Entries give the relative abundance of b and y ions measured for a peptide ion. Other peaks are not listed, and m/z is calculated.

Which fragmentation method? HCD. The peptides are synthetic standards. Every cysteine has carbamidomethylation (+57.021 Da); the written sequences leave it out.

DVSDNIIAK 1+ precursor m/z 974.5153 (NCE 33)
147.113	12	y1
215.103	17	b2
218.150	16	y2
302.135	12	b3
331.234	45	y3
417.162	15	b4
444.318	14	y4
531.205	77	b5
558.361	16	y5
644.289	100	b6
673.388	6	y6
757.373	10	b7
760.420	12	y7
859.488	5	y8

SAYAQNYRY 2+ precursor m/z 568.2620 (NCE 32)
159.076	19	b2
182.081	4	y1
322.140	25	b3
338.182	10	y2
372.177	2	y5(2+)
393.177	5	b4
489.227	4	y7(2+)
501.246	13	y3
615.289	39	y4
743.347	66	y5
814.384	100	y6
977.448	39	y7
1048.485	1	y8

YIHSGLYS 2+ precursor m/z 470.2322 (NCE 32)
106.050	93	y1
269.113	31	y2
277.155	2	b2
279.637	2	b5(2+)
414.214	42	b3
501.246	11	b4
558.267	91	b5
663.310	3	y6
671.351	100	b6
834.414	8	b7

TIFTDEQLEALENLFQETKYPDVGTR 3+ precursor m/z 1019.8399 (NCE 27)
175.119	16	y1
215.139	91	b2
333.188	11	y3
362.207	29	b3
432.257	49	y4
463.255	9	b4
547.283	4	y5
578.282	7	b5
583.296	4	y10(2+)
644.336	69	y6
647.325	4	y11(2+)
707.325	7	b6
720.859	11	y12(2+)
777.402	8	y13(2+)
807.400	35	y7
834.423	31	y14(2+)
835.383	8	b7
898.944	36	y15(2+)
935.495	7	y8
948.467	27	b8
955.486	41	y16(2+)
991.005	67	y17(2+)
1036.542	20	y9
1055.526	100	y18(2+)
1077.510	4	b9
1112.068	72	y19(2+)
1148.547	4	b10
1165.585	11	y10
1176.098	39	y20(2+)
1240.619	36	y21(2+)
1293.643	16	y11
1298.132	43	y22(2+)
1348.656	63	y23(2+)
1422.190	72	y24(2+)
1440.712	13	y12
1667.839	5	y14

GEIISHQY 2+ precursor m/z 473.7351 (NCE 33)
182.081	36	y1
187.071	86	b2
300.155	33	b3
310.140	34	y2
447.199	59	y3
534.231	100	y4
647.315	80	y5
760.399	37	y6
765.389	4	b7

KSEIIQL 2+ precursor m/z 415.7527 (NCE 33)
132.102	54	y1
216.134	7	b2
260.160	8	y2
345.177	19	b3
458.261	100	b4
571.345	53	b5
699.404	8	b6